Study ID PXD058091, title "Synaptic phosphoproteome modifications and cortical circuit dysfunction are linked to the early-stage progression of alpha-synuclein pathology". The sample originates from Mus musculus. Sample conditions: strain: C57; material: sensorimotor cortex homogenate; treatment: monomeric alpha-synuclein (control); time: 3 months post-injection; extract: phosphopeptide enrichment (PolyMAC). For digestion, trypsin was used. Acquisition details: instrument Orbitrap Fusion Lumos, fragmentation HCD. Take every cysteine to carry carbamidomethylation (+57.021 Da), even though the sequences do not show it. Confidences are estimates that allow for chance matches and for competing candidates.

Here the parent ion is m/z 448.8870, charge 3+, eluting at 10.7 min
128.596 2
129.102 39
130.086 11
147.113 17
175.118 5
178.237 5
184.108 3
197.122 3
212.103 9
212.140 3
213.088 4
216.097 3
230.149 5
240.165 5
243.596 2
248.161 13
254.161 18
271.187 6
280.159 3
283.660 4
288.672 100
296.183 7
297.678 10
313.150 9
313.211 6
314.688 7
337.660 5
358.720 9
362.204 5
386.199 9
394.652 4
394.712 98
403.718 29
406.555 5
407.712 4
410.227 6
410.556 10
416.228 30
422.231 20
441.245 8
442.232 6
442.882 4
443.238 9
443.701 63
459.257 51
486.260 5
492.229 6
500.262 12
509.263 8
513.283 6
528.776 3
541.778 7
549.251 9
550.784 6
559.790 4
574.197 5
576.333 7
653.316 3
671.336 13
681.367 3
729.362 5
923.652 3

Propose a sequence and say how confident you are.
{"RRPPS(ph)PDPNTK": "high"}

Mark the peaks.
y1-H2O: 129.102
y1-NH3: 130.086
y1: 147.113
int PN-CO: 184.108
b3-NH3++: 197.122
int PN: 212.103
int PD: 213.088
int NT: 216.097
y2-H2O: 230.149
y2: 248.161
b4++: 254.161
b5-H3PO4++: 288.672
b2-NH3: 296.183
int PNT: 313.150
b2: 313.211
b5++: 337.660
y3: 362.204
b7-H3PO4++: 394.712
precursor-H3PO4+++: 416.228
y4-H2O: 441.245
y4-NH3: 442.232
precursor-H2O+++: 442.882
b8-H3PO4++: 443.238
b7++: 443.701
y4: 459.257
b8++: 492.229
b9-H3PO4++: 500.262
b9++: 549.251
b10-H3PO4++: 550.784
b5-H3PO4: 576.333
y6-H2O: 653.316
y6: 671.336

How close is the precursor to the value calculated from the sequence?
The calculated m/z is 448.8855, so the error is +3.3 ppm.